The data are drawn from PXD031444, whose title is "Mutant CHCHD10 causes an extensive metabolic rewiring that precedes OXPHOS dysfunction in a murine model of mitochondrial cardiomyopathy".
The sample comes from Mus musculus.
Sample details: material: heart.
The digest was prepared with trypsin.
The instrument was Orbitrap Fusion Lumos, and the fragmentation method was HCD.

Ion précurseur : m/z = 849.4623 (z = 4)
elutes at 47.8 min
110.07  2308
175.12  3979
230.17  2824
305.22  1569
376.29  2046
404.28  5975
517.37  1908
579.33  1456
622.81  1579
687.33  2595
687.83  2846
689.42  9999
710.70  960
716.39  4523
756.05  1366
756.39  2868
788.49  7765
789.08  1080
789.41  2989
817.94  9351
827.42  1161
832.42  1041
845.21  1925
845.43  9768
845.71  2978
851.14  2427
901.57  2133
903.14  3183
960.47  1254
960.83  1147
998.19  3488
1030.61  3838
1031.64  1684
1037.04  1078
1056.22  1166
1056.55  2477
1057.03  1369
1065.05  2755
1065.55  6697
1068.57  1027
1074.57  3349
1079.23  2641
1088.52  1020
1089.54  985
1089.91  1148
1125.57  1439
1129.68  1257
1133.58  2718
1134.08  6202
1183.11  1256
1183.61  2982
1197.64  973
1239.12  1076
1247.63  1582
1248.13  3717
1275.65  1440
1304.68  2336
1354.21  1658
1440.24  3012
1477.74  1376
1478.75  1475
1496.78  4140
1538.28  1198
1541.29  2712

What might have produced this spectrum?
{"[TMTpro]-VLGDVIEVHGK[TMTpro]HEERQDEHGFISR": "99%"}

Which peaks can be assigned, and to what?
Imm-H = 110.07, y1 = 175.12, whole tag = 305.22, a1 = 376.29, b1 = 404.28, b2 = 517.37, y5 = 579.33, y10²⁺ = 622.81, y11²⁺ = 687.33, y11²⁺+i = 687.83, b4 = 689.42, y6 = 716.39, y16³⁺ = 756.05, y16³⁺+i = 756.39, b5 = 788.49, y17³⁺ = 789.08, y17³⁺+i = 789.41, y7-H2O = 827.42, parent-NH3⁴⁺ = 845.21, y7 = 845.43, b6 = 901.57, b7 = 1030.61, y15²⁺ = 1065.05, y15²⁺+i = 1065.55, y9 = 1088.52, b8 = 1129.68, y16²⁺ = 1133.58, y16²⁺+i = 1134.08, y17²⁺ = 1183.11, y17²⁺+i = 1183.61, y18-NH3²⁺ = 1239.12, y18²⁺ = 1247.63, y18²⁺+i = 1248.13

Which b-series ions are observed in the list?
b1, b2, b4, b5, b6, b7 and b8.

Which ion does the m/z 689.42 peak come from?
The peak at m/z 689.42 is the ion b4, which here means the first 4 residues (VLGD), charge 1+.

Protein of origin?
Alpha-crystallin B chain (Cryab, P23927), residues 93 to 116.

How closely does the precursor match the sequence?
The theoretical m/z is 849.4582, which gives an error of +4.8 ppm.